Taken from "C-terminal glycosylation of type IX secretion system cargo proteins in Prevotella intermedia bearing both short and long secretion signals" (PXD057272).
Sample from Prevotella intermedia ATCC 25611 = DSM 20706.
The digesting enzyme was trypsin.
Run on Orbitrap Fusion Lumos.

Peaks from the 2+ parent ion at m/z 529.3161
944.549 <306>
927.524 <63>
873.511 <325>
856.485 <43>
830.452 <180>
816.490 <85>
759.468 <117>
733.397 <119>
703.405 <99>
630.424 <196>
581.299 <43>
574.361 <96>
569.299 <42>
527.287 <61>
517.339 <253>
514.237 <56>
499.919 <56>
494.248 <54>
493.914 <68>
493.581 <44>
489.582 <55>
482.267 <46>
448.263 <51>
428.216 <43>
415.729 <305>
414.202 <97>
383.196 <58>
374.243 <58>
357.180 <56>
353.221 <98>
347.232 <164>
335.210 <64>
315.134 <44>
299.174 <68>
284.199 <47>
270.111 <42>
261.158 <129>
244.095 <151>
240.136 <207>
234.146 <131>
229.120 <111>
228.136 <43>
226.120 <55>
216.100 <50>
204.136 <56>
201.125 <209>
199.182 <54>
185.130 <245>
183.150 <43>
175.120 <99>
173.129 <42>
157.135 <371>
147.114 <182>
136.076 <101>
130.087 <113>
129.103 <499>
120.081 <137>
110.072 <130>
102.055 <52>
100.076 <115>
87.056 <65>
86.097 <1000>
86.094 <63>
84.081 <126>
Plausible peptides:
1. IANELGIISK (prob. 99%)
Modifications: none
Theoretical neutral mass: 1056.6179 Da
Precursor mass error: -0.2 ppm
Explained intensity: 62%
Bonds covered: 8 of 9
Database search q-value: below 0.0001
Residues whose order the peaks leave open: G6-I7
Peaks accounted for: 147.114 = y1, 234.146 = y2, 347.232 = y3, 517.339 = y5, 630.424 = y6, 759.468 = y7, 873.511 = y8, 944.549 = y9, 185.130 = b2, 299.174 = b3, 428.216 = b4, 129.103 = y1-H2O, 130.087 = y1-NH3, 856.485 = y8-NH3, 927.524 = y9-NH3, 581.299 = b6-NH3, 157.135 = a2, 173.129 = internal IS-CO, 201.125 = internal IS, 216.100 = internal NE-CO, 244.095 = internal NE, 284.199 = internal LGI, 315.134 = internal ANE, 357.180 = internal NEL, 414.202 = internal NELG, 84.081 = imm K-NH3, 86.097 = imm L/I, 87.056 = imm N, 102.055 = imm E
Probably co-isolated: VEPGDIMIGK (2+, m/z 529.78): 204.136 = y2, 229.120 = b2, 383.196 = b4, 448.263 = y4, 733.397 = y7, 830.452 = y8